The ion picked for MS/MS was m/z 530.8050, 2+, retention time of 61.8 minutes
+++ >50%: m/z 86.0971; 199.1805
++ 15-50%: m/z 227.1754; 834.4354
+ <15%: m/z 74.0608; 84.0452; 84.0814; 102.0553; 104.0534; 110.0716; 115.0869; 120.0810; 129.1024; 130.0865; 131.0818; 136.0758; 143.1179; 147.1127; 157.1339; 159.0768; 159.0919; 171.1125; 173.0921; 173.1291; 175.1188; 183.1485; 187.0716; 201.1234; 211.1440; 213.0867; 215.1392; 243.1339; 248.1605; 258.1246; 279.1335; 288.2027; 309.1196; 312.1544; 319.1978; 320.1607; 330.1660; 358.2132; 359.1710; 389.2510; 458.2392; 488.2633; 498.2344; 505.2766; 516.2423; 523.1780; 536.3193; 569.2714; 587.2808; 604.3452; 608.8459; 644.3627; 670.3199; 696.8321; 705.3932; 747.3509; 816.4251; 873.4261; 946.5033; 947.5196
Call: LIETVWATK (secure)
Precursor error: -0.9 ppm
Intensity explained: 80%
Cleavages seen: 8 of 8
Precursor neutral mass: 1059.595 Da
Order taken from the database: none
Fragment matches: 147.1127 y1, 248.1605 y2, 319.1978 y3, 505.2766 y4, 604.3452 y5, 705.3932 y6, 834.4354 y7, 947.5196 y8, 227.1754 b2, 129.1024 y1-H2O, 130.0865 y1-NH3, 816.4251 y7-H2O, 199.1805 a2, 173.0921 AT internal, 173.1291 TV-CO internal, 201.1234 TV internal, 215.1392 IE-CO internal, 243.1339 IE internal, 258.1246 WA internal, 312.1544 ETV-H2O internal, 330.1660 ETV internal, 359.1710 WAT internal, 458.2392 TVWA internal, 516.2423 ETVW internal, 74.0608 immonium T, 84.0452 immonium E-H2O, 84.0814 immonium K-NH3, 86.0971 immonium L/I, 102.0553 immonium E, 159.0919 immonium W

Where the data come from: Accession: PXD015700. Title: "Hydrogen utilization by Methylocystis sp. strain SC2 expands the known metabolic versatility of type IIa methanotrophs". The analysed material came from Methylocystis hydrogenophila. Conditions of this sample: strain: SC2; material: cells. Protease: trypsin. Instrument for these spectra: Q Exactive.